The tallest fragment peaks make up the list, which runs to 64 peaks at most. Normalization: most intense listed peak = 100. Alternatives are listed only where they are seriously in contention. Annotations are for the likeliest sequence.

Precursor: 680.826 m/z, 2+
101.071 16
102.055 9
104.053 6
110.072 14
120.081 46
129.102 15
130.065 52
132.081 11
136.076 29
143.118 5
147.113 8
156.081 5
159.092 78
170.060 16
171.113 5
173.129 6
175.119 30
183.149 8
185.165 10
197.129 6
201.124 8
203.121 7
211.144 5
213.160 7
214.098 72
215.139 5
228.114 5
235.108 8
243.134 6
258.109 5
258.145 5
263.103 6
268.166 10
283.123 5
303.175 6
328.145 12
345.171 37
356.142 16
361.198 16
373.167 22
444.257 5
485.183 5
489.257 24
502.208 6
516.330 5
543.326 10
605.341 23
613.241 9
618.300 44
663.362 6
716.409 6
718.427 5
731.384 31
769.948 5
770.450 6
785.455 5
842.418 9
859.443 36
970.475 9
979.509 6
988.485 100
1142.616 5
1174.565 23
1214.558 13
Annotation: 175.12 -> y1; 361.20 -> y2; 489.26 -> y3; 618.30 -> y4; 731.38 -> y5; 859.44 -> y6; 988.49 -> y7; 1174.57 -> y8; 373.17 -> b2; 502.21 -> b3; 842.42 -> y6-NH3; 970.48 -> y7-H2O; 613.24 -> b4-NH3; 345.17 -> a2; 215.14 -> IE-CO internal; 243.13 -> IE internal; 258.11 -> EQ internal; 101.07 -> immonium Q; 102.06 -> immonium E; 159.09 -> immonium W
Candidates: {"WWEQIEQWR": "firm"}
PTMs: none | Backbone bonds with an ion: 8 of 8 | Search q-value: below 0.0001 | Order not shown by the fragments: none

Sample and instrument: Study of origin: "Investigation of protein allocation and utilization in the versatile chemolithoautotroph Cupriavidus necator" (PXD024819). Species: Cupriavidus necator H16. The sample: strain: H16 (DSM 428); genome: GCA_000009285.2; material: whole cells; setting: chemostat steady state; medium: minimal medium, ammonium limitation (fructose carbon source); dilution rate: 0.20 per hour. Enzyme used for proteolysis: trypsin. The peptide ions were fragmented by HCD; the mass spectrometer was Q Exactive HF.